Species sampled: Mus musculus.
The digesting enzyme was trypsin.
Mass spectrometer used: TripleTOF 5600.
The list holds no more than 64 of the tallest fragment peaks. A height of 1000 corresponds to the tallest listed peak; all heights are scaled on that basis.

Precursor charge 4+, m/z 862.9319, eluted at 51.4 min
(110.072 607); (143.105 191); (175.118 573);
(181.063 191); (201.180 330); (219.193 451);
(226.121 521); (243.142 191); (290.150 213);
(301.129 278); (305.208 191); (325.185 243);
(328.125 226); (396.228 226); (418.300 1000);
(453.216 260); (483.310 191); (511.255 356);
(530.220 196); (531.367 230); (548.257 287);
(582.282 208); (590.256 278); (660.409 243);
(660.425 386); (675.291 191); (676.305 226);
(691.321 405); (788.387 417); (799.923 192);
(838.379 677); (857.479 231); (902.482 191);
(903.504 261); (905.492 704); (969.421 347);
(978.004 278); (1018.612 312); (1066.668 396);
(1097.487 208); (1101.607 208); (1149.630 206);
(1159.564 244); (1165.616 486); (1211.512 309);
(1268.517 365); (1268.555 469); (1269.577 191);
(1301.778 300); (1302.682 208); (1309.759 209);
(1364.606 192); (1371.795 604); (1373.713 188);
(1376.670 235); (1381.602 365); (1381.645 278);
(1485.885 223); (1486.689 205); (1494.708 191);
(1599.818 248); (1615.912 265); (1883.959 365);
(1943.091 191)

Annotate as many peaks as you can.
| m/z | ion |
|---|---|
| 110.072 | Imm-H |
| 175.118 | y1 |
| 290.150 | y2 |
| 301.129 | internal-HY |
| 325.185 | internal-PQV |
| 418.300 | b1 |
| 453.216 | y3 |
| 660.425 | b3 |
| 691.321 | y5 |
| 799.923 | b11^2 |
| 838.379 | y6 |
| 905.492 | b5 |
| 969.421 | y7 |
| 978.004 | b15^2 |
| 1097.487 | y8 |
| 1165.616 | b7 |
| 1211.512 | y9 |
| 1268.555 | y10 |
| 1302.682 | b8 |
| 1364.606 | y11-NH3 |
| 1373.713 | b9 |
| 1381.645 | y11 |
| 1494.708 | y12 |
| 1883.959 | b14 |

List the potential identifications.
1. (+304.21)-LLEMNLM(+15.99)HAPQVADAILGNQMFTHYDR: probable, 90%
2. (+304.21)-LLEM(+15.99)NLMHAPQVADAILGNQMFTHYDR: unlikely, 5%
Same sequence; the site is what is uncertain.

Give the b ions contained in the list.
b1, b3, b5, b7, b8, b9, b11, b14 and b15.

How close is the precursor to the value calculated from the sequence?
The deviation from the calculated m/z of 862.9334 is -1.7 ppm.

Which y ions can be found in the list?
y1, y2, y3, y5, y6, y7, y8, y9, y10, y11 and y12.

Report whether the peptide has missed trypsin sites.
None present.